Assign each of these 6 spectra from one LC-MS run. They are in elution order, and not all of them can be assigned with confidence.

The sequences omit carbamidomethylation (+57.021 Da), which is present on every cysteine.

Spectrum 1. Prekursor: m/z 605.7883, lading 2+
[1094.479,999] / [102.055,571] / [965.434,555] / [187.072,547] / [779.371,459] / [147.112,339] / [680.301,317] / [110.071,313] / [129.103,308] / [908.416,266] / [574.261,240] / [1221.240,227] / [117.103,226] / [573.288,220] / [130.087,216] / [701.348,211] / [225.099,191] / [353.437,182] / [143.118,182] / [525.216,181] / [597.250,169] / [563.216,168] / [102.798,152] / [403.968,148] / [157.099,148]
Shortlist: not identified

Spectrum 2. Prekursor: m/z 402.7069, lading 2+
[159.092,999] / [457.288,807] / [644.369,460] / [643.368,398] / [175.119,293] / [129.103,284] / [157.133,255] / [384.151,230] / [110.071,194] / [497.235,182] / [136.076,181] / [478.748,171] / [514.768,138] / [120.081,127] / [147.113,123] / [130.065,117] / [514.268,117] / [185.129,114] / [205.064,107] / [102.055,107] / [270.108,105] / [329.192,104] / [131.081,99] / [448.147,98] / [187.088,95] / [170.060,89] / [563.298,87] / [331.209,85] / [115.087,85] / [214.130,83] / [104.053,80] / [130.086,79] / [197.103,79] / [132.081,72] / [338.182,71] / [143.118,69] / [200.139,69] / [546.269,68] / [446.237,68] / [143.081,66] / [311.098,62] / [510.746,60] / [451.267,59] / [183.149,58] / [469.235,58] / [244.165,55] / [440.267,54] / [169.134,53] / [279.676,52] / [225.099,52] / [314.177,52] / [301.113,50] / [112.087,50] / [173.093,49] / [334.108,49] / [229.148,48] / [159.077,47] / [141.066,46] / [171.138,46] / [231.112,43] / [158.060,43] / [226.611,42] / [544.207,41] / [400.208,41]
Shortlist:
1) EAM[Oxidation]KPGR 0.45
2) something else 0.55
Annotated peaks:
102.055	a1
104.053	imm M
112.087	imm R-NH3
173.093	a2
175.119	y1
214.130	y2-H2O
229.148	y4++
329.192	y3
338.182	y6++
457.288	y4

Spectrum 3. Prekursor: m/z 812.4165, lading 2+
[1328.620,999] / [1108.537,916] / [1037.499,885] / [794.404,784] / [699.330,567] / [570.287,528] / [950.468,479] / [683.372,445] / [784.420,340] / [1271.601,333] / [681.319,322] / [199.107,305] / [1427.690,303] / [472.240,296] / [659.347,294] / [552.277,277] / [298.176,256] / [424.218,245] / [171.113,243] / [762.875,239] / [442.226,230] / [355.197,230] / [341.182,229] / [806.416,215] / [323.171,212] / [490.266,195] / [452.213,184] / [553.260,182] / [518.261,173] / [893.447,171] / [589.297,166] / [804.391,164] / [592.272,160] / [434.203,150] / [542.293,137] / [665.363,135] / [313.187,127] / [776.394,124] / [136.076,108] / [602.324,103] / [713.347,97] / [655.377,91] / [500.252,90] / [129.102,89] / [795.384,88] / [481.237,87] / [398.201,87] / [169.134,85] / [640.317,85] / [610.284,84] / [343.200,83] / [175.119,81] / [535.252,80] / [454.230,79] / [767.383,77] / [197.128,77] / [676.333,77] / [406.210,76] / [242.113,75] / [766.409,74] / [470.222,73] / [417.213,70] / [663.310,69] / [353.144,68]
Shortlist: unassigned
Several fragments fit a peptide of similar m/z: TPVGYASGSFGPTTAGR, charge 2, m/z 813.40; its peaks: y1 175.119, b2 199.107, b3 298.176, b4 355.197, b5 518.261, b6 589.297, y6 602.324, y7 659.347, b7 676.333, y8 806.416, y9 893.447, y10 950.468, y11 1037.499, y12 1108.537, y13 1271.601, y14 1328.620, y15 1427.690

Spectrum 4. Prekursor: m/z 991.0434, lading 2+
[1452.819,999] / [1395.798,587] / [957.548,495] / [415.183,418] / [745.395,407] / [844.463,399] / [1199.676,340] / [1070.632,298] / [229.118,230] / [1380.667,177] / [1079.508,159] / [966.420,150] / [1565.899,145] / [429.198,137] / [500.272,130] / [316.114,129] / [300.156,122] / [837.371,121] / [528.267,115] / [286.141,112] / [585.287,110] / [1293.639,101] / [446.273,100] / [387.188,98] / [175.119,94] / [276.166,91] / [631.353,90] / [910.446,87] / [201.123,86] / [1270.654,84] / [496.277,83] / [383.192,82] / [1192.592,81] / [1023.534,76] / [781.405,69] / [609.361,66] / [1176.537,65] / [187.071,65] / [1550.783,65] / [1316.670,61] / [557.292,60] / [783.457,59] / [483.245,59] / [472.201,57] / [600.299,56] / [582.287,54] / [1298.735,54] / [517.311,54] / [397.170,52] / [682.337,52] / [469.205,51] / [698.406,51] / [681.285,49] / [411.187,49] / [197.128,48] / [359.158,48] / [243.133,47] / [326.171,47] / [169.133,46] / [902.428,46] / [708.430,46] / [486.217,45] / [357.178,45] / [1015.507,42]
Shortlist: none found
Several fragments fit a peptide of similar m/z: ATADAGLSTLIEGVEM[Oxidation]TER, charge 2, m/z 990.48; its peaks: y1 175.119, b4 359.158, b7 600.299, y5 681.285, y8 966.420, y9 1079.508, y10 1192.592, y11 1293.639, y12 1380.667, y14 1550.783

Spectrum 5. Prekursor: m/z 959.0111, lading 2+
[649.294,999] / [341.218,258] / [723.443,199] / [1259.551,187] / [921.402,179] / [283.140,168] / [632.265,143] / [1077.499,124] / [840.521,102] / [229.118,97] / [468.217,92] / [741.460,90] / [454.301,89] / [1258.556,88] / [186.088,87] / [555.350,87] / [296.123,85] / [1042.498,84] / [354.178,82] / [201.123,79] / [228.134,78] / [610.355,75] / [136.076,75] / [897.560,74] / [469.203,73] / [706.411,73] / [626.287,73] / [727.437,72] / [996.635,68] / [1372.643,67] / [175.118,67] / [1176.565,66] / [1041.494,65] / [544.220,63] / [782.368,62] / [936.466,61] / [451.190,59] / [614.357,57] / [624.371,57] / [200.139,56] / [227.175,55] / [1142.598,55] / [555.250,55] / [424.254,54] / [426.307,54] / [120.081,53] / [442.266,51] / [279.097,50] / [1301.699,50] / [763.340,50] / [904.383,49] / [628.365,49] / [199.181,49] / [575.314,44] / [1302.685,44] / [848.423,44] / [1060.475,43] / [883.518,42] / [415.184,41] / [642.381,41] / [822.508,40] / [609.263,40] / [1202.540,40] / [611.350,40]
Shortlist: unidentified

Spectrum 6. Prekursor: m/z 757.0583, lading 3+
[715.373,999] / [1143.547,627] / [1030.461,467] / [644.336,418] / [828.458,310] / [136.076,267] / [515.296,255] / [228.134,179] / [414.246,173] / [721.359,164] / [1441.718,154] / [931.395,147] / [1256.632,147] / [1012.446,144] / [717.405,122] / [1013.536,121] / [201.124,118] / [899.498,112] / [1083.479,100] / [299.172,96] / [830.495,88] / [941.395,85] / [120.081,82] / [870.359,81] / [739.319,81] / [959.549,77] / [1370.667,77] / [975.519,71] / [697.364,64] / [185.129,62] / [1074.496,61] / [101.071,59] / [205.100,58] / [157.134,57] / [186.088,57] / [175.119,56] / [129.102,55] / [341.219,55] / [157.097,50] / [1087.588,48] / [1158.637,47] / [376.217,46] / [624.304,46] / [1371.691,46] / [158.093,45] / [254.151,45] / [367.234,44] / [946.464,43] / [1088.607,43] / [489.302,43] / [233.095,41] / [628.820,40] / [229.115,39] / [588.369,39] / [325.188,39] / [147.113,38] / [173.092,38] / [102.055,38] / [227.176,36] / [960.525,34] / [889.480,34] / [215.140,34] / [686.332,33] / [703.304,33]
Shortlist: none found
Several fragments fit a peptide of similar m/z: TMATGEIELYAQEIEVLSAAK, charge 3, m/z 756.38; its peaks: y1 147.113, b2 233.095, y4 376.217, y5 489.302, y6 588.369, y8 830.495, y11 1158.637

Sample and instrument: FASP (pure cultures, matrix 1) or S-Trap (matrices 2, 3) lysis and tryptic digestion, C18 desalting; peptides mixed at defined ratios; 1 µg on 75 cm C18 nanoLC, 140 min gradient, Orbitrap Exploris 480 DDA top15. The digesting enzyme was trypsin. Acquired on Orbitrap Exploris 480 with HCD.